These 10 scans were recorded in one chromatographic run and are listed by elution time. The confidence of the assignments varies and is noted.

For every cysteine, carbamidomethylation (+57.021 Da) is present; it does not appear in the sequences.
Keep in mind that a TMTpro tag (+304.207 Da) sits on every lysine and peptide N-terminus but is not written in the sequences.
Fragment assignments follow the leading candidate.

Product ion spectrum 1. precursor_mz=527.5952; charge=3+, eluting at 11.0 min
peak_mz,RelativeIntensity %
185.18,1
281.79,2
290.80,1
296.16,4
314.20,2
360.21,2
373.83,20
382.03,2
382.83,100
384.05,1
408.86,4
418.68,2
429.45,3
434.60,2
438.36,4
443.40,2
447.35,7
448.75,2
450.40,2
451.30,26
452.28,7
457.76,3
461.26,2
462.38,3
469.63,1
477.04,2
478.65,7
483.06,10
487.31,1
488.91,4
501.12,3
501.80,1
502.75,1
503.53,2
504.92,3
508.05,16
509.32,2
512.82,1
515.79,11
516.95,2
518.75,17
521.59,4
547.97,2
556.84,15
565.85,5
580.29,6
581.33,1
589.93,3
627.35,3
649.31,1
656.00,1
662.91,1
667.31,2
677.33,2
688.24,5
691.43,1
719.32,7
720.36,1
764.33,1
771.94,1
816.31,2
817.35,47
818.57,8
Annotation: 451.30 is y1 +K, 580.29 is y2 +E, 667.31 is y3 +S, 382.83 is y4^2 +P, 447.35 is y5^2 +E, 504.92 is y6^2 +D, 688.24 is b3 +S[+79.9663]TD, 817.35 is b4 +E, 457.76 is b5^2 +P, 565.85 is b7^2 +SE, 373.83 is y4-18^2, 719.32 is b4-98, 408.86 is b5-98^2, 556.84 is b7-18^2, 581.33 is y2 13C, 720.36 is b4-98 13C
ID: S[+79.9663]TDEPSEK
Reliability: 0.75
Alternatives: ST[+79.9663]DEPSEK [0.25]
These differ only in where the modification sits.

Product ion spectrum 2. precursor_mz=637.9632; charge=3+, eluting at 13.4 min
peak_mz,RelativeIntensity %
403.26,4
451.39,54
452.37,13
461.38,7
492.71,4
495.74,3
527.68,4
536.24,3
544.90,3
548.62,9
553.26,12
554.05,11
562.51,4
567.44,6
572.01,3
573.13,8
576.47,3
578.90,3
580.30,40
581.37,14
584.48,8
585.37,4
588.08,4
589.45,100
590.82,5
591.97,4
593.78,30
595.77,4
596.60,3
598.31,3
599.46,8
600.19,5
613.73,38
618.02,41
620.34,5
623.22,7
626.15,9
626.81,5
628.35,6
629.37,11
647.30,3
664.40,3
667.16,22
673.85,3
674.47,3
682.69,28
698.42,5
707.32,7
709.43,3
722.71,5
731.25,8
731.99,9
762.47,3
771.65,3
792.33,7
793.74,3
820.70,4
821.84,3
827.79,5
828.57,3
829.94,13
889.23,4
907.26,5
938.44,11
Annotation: 451.39 is y1 +K, 580.30 is y2 +E, 709.43 is y3 +E, 461.38 is b2 +GV, 548.62 is b3 +S, 792.33 is b5 +DE, 667.16 is b9^2, 731.25 is b10^2 +E, 553.26 is b8-98^2, 618.02 is b9-98^2, 682.69 is b10-98^2 or y8^2, 452.37 is y1 13C, 581.37 is y2 13C
ID: GVSDEDT[+79.9663]DEEK
Reliability: 0.95
Alternatives: GVS[+79.9663]DEDTDEEK [0.05]
These differ only in where the modification sits.
Residues whose order the peaks leave open: G1-V2, D4-E5, D6-D8

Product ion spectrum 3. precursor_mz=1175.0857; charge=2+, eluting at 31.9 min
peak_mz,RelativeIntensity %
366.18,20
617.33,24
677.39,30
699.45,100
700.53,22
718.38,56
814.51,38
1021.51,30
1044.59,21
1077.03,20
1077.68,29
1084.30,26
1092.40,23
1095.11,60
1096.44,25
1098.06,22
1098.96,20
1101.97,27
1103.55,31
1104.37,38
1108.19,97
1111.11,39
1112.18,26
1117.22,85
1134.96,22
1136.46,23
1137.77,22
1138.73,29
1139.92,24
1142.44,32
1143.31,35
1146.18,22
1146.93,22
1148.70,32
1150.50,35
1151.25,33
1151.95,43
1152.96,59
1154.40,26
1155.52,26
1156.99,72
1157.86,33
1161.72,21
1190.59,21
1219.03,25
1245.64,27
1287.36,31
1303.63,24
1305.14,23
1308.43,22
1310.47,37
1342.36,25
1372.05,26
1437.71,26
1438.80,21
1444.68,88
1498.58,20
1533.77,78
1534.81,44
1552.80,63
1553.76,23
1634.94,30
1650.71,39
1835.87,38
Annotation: 699.45 is y3 +TFK, 814.51 is y4 +D, 1044.59 is y6 +TE, 1533.77 is y11, 1650.71 is b12, 617.33 is b3-18, 718.38 is b4-98, 1136.46 is b8-98, 1437.71 is b11-98, 1552.80 is b12-98, 700.53 is y3 13C, 1438.80 is b11-98 13C, 1534.81 is y11 13C, 1553.76 is b12-98 13C
ID: RSST[+79.9663]PGYTATEDTFK
Reliability: 0.30
Alternatives: RSS[+79.9663]TPGYTATEDTFK [0.25]; RS[+79.9663]STPGYTATEDTFK [0.15]; RSSTPGYTAT[+79.9663]EDTFK [0.15]
These differ only in where the modification sits.

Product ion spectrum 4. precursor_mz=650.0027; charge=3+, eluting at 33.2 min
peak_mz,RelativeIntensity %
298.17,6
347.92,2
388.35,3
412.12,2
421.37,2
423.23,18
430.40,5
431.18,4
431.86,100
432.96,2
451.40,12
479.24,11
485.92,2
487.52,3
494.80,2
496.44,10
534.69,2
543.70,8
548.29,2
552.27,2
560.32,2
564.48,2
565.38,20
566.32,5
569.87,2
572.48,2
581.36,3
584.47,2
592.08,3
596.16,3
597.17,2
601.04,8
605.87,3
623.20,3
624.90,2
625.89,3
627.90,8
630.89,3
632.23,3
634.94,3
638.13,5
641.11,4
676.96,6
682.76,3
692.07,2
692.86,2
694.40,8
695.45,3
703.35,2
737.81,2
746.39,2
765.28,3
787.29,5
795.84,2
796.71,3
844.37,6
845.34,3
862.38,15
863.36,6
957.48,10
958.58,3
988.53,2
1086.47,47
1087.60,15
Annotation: 451.40 is y1 +K, 565.38 is y2 +N, 694.40 is y3 +E, 862.38 is y5 +PA, 431.86 is y5^2, 496.44 is y6^2 +E, 581.36 is y8^2 +GL, 787.29 is b4, 844.37 is b5 +G, 957.48 is b6 +L, 479.24 is b6^2, 1086.47 is b7 +E, 627.90 is b9^2 +PA, 548.29 is y2-17, 560.32 is b3-98, 746.39 is b5-98, 430.40 is b6-98^2, 988.53 is b7-98, 494.80 is b7-98^2, 566.32 is y2 13C, 845.34 is b5 13C, 863.36 is y5 13C, 958.58 is b6 13C, 1087.60 is b7 13C
ID: SS[+79.9663]VEGLEPAENK
Reliability: 0.65
Alternatives: S[+79.9663]SVEGLEPAENK [0.35]
These differ only in where the modification sits.

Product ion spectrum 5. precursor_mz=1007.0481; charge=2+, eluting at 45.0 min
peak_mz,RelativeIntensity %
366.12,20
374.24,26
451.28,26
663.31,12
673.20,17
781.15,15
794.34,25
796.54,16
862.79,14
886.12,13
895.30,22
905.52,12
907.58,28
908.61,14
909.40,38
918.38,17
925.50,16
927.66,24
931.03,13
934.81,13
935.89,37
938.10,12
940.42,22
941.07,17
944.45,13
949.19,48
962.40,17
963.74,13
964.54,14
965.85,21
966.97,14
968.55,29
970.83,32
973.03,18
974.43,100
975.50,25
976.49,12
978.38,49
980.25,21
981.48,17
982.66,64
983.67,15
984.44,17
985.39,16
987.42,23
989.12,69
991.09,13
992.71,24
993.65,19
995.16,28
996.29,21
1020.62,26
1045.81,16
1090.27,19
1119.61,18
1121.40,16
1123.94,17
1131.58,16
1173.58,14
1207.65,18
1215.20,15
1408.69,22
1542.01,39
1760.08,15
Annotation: 451.28 is y1 +K, 794.34 is y4 +NQT, 907.58 is y5 +L, 1020.62 is y6 +I, 1119.61 is y7 +V, 1542.01 is y11, 663.31 is y3-17, 908.61 is y5 13C
ID: S[+79.9663]PGHMVILNQTK
Reliability: 0.90
Residues whose order the peaks leave open: P2-M5, N9-T11

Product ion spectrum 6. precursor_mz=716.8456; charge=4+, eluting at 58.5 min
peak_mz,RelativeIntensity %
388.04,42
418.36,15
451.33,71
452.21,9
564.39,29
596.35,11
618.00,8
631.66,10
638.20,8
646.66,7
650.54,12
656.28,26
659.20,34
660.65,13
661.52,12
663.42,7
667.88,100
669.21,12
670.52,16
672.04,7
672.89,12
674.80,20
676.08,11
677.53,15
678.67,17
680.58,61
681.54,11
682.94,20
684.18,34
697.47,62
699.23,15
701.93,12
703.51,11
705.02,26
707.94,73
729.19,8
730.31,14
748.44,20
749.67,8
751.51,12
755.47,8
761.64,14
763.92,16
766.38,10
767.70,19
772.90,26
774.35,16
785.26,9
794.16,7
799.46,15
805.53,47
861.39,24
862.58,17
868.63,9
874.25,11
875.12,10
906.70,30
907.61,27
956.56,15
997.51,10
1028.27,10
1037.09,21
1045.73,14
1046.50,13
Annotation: 451.33 is y1 +K, 564.39 is y2 +L, 677.53 is y3 +L, 774.35 is y4 +P, 388.04 is y4^2, 418.36 is b1 +L, 772.90 is b11^2, 1045.73 is b17-98^2 or b16^2, 452.21 is y1 13C
ID: LPSDEDES[+79.9663]GTEESDNTPLLK
Reliability: 0.35
Alternatives: LPS[+79.9663]DEDESGTEESDNTPLLK [0.30]; LPSDEDESGT[+79.9663]EESDNTPLLK [0.15]
These differ only in where the modification sits.

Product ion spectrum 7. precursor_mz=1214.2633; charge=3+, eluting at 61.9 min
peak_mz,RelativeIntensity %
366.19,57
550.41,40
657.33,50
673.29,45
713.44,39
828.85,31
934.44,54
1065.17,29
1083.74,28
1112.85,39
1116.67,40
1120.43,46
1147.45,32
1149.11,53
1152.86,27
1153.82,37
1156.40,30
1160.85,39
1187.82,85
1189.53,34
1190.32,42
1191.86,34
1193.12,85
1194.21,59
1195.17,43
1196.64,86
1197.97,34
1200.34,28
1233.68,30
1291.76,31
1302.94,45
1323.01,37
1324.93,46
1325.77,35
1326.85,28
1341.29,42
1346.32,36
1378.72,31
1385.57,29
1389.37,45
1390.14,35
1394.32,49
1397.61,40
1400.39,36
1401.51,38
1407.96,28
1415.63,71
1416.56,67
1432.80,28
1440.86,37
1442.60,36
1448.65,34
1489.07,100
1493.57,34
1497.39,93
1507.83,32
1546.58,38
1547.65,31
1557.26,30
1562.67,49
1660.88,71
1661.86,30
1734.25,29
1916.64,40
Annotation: 550.41 is y2 +VK, 934.44 is y6, 1120.43 is y8 +GE, 1378.72 is y10 +EE, 1660.88 is y13 +GPQ, 1302.94 is y22^2, 1415.63 is y24^2 +PE, 1196.64 is b19^2, 1489.07 is b25^2, 828.85 is b13-98^2, 1147.45 is b19-98^2, 1497.39 is b26-98^2, 1546.58 is b26^2 or b27-98^2, 1661.86 is y13 13C
ID: DSHS[+79.9663]PEGSTATYHLLGPQEEGEGVLDVK
Reliability: 0.65
Alternatives: DS[+79.9663]HSPEGSTATYHLLGPQEEGEGVLDVK [0.25]
These differ only in where the modification sits.

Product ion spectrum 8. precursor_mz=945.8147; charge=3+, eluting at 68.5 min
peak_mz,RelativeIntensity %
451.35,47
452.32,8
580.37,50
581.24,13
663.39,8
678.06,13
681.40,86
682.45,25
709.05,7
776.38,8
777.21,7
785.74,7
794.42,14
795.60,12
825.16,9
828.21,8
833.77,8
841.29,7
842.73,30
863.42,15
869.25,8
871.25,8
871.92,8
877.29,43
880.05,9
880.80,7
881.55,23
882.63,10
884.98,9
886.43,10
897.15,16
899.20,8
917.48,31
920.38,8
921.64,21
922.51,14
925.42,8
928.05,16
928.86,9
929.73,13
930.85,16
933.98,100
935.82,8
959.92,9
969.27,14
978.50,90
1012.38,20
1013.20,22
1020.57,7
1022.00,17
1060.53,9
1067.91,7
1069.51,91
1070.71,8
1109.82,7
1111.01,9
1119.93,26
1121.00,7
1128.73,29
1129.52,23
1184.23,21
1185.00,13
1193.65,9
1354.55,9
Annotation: 451.35 is y1 +K, 580.37 is y2 +E, 681.40 is y3 +T, 794.42 is y4 +L, 881.55 is y5 +S, 871.25 is b6, 1354.55 is b11, 678.06 is b11^2, 785.74 is b13^2 +SE, 842.73 is b14^2 +L, 1128.73 is b20^2, 663.39 is y3-18, 1184.23 is b21-18^2, 452.32 is y1 13C, 581.24 is y2 13C, 682.45 is y3 13C, 882.63 is y5 13C
ID: GS[+79.9663]PTGSSPNNASELSLASLTEK
Reliability: 0.45
Alternatives: GSPTGSS[+79.9663]PNNASELSLASLTEK [0.25]; GSPTGS[+79.9663]SPNNASELSLASLTEK [0.10]; GSPT[+79.9663]GSSPNNASELSLASLTEK [0.05]
These differ only in where the modification sits.

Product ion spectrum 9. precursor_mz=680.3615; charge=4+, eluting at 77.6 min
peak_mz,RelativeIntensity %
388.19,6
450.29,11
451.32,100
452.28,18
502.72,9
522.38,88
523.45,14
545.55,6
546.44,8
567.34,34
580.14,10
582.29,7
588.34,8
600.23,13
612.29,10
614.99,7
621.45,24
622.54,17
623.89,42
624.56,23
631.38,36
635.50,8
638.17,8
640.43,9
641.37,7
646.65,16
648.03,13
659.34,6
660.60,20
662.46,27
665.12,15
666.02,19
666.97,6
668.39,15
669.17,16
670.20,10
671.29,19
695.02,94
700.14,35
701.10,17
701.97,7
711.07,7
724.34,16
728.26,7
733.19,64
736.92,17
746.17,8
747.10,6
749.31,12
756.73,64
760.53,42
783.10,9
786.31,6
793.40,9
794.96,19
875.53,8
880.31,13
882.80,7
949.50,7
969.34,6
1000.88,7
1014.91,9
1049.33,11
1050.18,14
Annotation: 451.32 is y1 +K, 522.38 is y2 +A, 621.45 is y3 +V, 666.02 is y10^2, 736.92 is y12^2 +AA, 793.40 is y13^2 +L, 546.44 is b3 +GAI, 875.53 is b6 +LSE, 695.02 is b11^2, 760.53 is b12^2 +M, 794.96 is b13-98^2, 1000.88 is b18-98^2, 452.28 is y1 13C, 523.45 is y2 13C
ID: GAILSEEELAAMS[+79.9663]PTAAAVAK
Reliability: 0.90
Alternatives: GAILSEEELAAMSPT[+79.9663]AAAVAK [0.10]
These differ only in where the modification sits.
Residues whose order the peaks leave open: G1-I3, L4-E6, S13-A18

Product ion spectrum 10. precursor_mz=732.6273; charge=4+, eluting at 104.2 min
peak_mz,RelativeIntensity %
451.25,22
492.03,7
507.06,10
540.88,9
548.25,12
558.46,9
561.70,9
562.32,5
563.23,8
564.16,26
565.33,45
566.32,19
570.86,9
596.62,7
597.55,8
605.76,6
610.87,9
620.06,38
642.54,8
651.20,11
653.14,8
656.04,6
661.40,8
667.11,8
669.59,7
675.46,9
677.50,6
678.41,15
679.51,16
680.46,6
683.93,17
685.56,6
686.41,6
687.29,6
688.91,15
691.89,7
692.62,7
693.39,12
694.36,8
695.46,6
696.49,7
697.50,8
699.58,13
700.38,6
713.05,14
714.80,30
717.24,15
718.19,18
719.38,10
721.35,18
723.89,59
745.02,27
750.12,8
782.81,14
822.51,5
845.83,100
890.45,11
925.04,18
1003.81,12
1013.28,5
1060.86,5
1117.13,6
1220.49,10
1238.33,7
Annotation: 451.25 is y1 +K, 565.33 is y2 +N, 678.41 is y3 +L, 651.20 is y9^2, 845.83 is y12^2 +PEY, 693.39 is b3 +TWT, 1238.33 is b7, 620.06 is b7^2, 548.25 is y2-17, 661.40 is y3-17, 822.51 is b4-18, 1220.49 is b7-18, 683.93 is b9-98^2, 723.89 is b9-18^2, 890.45 is b12-18^2, 566.32 is y2 13C
ID: TWTFCGT[+79.9663]PEYVAPEIILNK
Reliability: 0.45
Alternatives: TWT[+79.9663]FCGTPEYVAPEIILNK [0.30]; T[+79.9663]WTFCGTPEYVAPEIILNK [0.15]
These differ only in where the modification sits.

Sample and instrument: Taxonomy: Mus musculus. Proteins were cut into peptides with Lys-C. Ion dissociation was performed by CID. Fragment m/z values are accurate only to about 0.5.